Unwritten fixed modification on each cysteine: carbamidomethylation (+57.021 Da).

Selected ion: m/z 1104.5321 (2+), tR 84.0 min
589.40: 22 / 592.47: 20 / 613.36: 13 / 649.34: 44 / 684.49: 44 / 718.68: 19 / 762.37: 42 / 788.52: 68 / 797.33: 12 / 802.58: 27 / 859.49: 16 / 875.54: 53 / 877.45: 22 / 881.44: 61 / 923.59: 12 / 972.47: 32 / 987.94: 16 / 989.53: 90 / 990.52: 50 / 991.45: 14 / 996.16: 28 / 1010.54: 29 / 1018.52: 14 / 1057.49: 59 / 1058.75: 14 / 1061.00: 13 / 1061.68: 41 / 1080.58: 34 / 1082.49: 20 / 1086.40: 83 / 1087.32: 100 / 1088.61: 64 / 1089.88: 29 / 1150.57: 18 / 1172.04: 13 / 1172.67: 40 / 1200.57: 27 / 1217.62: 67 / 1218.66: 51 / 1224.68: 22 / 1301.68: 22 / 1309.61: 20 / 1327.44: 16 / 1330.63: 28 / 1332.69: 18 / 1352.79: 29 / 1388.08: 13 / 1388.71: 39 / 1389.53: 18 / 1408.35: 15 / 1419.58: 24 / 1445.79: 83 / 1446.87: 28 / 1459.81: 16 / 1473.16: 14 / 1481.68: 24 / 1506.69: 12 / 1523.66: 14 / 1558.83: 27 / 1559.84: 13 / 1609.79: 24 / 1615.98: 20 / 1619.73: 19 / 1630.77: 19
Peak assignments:
ion	m/z
y5	589.40
y7 +YE	881.44
y8 +E	1010.54
y10 +LT	1224.68
y11 +Q	1352.79
y12 +E	1481.68
y13 +Q	1609.79
b13	1619.73
b11-H2O	1309.61
ID: QLEEVQEQLTEYESQNLK
Conf.: 90%
Modifications: none | Chemical formula: C94H150N24O37 | Monoisotopic mass: 2207.0594 Da | Precursor error: -4.4 ppm | Intensity explained: 12% | Source protein: GRIP domain-containing protein RUD3 (RUD3, Q12234) | Position in protein: 161-178 | Protein's organism: Saccharomyces cerevisiae | Measured neutral mass: 2207.050 Da | Residues the ladder does not order: Q1-V5, L9-T10, Y12-E13, S14-K18

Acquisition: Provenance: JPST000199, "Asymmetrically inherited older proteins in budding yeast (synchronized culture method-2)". Sample origin: Saccharomyces cerevisiae. Cleavage enzyme: trypsin. Measured on LTQ Orbitrap. Low-resolution MS/MS; allow 0.5 m/z on fragment masses.